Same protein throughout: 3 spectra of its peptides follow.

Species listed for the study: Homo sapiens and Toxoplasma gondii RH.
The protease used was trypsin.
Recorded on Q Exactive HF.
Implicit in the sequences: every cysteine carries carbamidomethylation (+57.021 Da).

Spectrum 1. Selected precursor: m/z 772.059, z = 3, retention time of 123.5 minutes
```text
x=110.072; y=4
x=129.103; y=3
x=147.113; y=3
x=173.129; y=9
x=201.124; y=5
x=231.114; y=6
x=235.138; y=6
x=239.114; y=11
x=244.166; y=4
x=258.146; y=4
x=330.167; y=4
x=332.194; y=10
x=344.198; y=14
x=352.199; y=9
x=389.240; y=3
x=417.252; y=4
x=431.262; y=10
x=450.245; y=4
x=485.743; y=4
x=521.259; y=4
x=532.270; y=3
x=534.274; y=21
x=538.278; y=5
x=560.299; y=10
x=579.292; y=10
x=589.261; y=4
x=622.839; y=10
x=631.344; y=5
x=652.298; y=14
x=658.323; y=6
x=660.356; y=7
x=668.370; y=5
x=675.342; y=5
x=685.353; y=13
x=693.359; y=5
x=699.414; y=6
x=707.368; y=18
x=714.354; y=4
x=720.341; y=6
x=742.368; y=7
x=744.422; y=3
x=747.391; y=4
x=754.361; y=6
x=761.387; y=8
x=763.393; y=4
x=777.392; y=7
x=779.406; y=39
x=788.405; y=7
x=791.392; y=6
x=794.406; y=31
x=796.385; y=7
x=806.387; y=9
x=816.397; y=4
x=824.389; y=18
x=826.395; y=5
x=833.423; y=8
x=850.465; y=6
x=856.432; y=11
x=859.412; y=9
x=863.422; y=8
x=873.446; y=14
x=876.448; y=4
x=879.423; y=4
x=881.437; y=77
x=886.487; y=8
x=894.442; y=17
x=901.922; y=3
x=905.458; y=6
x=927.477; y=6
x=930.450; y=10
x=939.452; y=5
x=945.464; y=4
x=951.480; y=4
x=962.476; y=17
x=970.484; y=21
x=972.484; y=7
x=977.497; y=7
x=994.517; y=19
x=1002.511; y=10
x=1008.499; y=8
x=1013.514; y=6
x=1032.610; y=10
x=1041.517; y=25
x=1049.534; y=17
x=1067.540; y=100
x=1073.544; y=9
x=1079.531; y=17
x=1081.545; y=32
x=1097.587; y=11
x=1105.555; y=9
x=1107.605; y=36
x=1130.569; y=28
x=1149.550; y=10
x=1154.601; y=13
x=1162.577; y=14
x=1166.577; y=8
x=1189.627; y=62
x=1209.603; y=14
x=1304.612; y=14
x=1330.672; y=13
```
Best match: SIELAHQPTGAGASLSSFEVGGAK - almost certain
Peak annotations: 110.07 is imm(H); 129.10 is y1-H2O; 147.11 is y1; 173.13 is a2; 201.12 is b2; 258.15 is y3-NH3; 330.17 is b3; 332.19 is y4; 431.26 is y5; 450.25 is int LAHQ; 532.27 is y11-H2O++; 560.30 is y6; 707.37 is y7; 761.39 is b7-H2O; 777.39 is y8-NH3; 779.41 is b7; 794.41 is y8; 863.42 is y9-H2O; 876.45 is b8; 881.44 is y9; 927.48 is y20-H2O++; 977.50 is b9; 994.52 is y10; 1081.55 is y11; 1105.56 is b11; 1162.58 is b12; 1209.60 is y13

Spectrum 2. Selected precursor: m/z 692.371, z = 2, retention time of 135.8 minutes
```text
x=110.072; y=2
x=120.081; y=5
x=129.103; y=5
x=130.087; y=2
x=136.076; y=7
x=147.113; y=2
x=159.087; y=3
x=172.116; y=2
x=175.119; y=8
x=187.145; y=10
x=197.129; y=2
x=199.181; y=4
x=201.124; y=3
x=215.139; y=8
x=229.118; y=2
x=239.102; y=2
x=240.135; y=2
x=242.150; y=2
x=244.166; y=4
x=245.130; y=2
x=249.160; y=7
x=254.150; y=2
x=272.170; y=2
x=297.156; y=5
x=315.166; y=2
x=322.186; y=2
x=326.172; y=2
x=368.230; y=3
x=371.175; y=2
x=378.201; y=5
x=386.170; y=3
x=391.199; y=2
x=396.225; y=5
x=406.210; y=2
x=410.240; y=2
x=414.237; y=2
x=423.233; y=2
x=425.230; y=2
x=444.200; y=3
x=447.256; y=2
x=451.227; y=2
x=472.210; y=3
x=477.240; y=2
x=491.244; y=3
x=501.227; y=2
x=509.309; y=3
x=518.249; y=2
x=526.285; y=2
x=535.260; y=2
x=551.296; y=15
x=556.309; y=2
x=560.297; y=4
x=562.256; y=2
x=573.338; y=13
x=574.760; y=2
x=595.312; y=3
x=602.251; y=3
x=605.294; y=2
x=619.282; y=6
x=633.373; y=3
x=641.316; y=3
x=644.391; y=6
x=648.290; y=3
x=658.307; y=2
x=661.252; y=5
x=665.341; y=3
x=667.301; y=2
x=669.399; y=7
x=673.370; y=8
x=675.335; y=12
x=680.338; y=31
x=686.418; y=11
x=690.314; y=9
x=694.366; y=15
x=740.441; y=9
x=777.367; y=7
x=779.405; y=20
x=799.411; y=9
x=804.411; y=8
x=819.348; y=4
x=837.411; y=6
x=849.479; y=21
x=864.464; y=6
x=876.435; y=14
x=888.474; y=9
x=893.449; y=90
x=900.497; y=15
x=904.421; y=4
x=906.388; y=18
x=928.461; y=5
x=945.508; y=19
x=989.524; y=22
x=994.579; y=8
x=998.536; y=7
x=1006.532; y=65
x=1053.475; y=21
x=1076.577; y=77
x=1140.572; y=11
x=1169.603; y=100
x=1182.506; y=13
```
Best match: TIYINVEGATFR - almost certain
Peak annotations: 120.08 is imm(F); 136.08 is imm(Y); 175.12 is y1; 187.15 is a2; 197.13 is b2-H2O; 201.12 is int VE-CO; 215.14 is b2; 229.12 is int VE; 322.19 is y2; 378.20 is b3; 391.20 is int YIN; 406.21 is y3-NH3; 423.23 is y3; 551.30 is y5; 680.34 is y6; 779.41 is y7; 893.45 is y8; 1006.53 is y9; 1169.60 is y10

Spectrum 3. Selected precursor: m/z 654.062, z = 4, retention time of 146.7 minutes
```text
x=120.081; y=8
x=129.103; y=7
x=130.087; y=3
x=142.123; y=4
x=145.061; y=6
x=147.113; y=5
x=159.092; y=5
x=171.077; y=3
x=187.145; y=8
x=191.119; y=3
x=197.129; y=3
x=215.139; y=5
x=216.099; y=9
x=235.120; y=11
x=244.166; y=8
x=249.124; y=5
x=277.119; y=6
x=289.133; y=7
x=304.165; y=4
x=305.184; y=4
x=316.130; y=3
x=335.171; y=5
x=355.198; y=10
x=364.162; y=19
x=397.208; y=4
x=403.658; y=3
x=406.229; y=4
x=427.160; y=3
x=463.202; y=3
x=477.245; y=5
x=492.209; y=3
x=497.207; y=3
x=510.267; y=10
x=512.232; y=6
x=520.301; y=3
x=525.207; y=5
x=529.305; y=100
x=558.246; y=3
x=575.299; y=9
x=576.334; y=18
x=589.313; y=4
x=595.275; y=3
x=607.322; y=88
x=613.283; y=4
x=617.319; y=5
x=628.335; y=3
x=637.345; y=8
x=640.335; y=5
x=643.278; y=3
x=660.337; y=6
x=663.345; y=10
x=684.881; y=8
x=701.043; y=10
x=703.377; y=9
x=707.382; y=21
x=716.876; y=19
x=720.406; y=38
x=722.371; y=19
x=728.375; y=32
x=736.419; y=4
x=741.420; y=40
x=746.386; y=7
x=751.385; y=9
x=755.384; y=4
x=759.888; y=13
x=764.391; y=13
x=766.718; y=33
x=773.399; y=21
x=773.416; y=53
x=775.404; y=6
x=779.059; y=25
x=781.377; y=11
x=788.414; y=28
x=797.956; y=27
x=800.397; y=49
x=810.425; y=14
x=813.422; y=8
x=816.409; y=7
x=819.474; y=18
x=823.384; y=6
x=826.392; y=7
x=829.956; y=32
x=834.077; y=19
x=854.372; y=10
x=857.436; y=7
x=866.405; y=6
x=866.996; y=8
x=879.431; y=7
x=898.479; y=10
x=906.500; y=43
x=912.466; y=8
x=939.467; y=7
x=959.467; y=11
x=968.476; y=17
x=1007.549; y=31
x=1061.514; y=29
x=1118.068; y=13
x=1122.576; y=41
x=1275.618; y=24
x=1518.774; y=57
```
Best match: SGAFEWECKPGEIDTSVLPHEPK - almost certain
Peak annotations: 120.08 is imm(F); 129.10 is y1-H2O; 130.09 is y1-NH3; 145.06 is b2; 147.11 is y1; 159.09 is imm(W); 216.10 is b3; 244.17 is y2; 304.17 is y5++; 355.20 is y3-H2O; 364.16 is int PHE; 397.21 is int PGEI; 477.25 is int LPHE; 492.21 is b5; 510.27 is y4; 512.23 is int PGEID; 589.31 is y5-H2O; 607.32 is y5; 613.28 is int PGEIDT; 703.38 is y6-NH3; 720.41 is y6; 751.39 is y14-NH3++; 759.89 is y14++; 819.47 is y7; 854.37 is b15++; 906.50 is y8; 959.47 is y17-H2O++; 968.48 is y17++; 1007.55 is y9; 1061.51 is y18++; 1122.58 is y10; 1518.77 is y14
Probably co-isolated: LTTDGTDNHLLLM[Oxidation]DLRPDGITGTK [z=4] - 215.14 is b2; 305.18 is y3; 406.23 is y4; 576.33 is y6; 788.41 is y8

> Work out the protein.
Aromatic and large neutral amino acid transporter 5-3 (ApiAT5-3, A0A7J6K338, Toxoplasma gondii).

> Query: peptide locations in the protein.
SIELAHQPTGAGASLSSFEVGGAK (24-47), SGAFEWECKPGEIDTSVLPHEPK (106-128), TIYINVEGATFR (243-254).

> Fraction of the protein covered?
In residues: 59 of 504, or 12%.